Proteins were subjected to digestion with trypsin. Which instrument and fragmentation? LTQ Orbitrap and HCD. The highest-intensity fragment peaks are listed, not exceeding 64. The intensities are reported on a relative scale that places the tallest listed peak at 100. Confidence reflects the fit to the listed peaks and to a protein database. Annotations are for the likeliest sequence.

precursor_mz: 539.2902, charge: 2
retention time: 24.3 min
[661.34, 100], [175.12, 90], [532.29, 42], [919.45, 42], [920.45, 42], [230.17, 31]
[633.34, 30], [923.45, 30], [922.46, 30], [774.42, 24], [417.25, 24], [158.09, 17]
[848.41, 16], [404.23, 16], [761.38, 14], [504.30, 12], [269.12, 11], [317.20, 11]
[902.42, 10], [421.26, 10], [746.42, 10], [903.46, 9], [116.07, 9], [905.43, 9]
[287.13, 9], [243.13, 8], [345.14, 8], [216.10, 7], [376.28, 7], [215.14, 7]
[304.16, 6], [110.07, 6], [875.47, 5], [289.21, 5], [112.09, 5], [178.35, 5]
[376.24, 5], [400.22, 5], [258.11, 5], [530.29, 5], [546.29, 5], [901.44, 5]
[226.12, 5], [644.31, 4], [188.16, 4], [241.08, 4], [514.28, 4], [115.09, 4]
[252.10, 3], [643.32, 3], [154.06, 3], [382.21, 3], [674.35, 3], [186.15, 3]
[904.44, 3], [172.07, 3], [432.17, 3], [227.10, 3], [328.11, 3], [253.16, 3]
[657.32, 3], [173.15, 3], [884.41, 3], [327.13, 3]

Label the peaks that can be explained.
175.12 y1
304.16 y2
417.25 y3
546.29 y4
674.35 y5
761.38 y6
317.20 b1
404.23 b2
532.29 b3
661.34 b4
774.42 b5
903.46 b6
158.09 y1-17
287.13 y2-17
400.22 y3-17
657.32 y5-17
514.28 b3-18
643.32 b4-18
644.31 b4-17
289.21 a1
376.24 a2
504.30 a3
633.34 a4
746.42 a5
875.47 a6
530.29 parent-18^2
215.14 internal EL-28
216.10 internal SQ
243.13 internal EL
258.11 internal QE
327.13 internal SQE-18
345.14 internal SQE
112.09 R-17 immonium
230.17 intact tag

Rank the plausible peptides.
(tmt)-SSQELER 99%

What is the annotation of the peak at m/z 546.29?
Peak at m/z 546.29, assigned y4: the last 4 residues (ELER), charge 1+.

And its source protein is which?
Integrin beta-2 (Itgb2, P11835, Mus musculus), residues 490 to 496.

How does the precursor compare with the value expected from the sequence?
Computed m/z 539.2905, giving -0.6 ppm error.

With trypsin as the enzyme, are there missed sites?
Zero.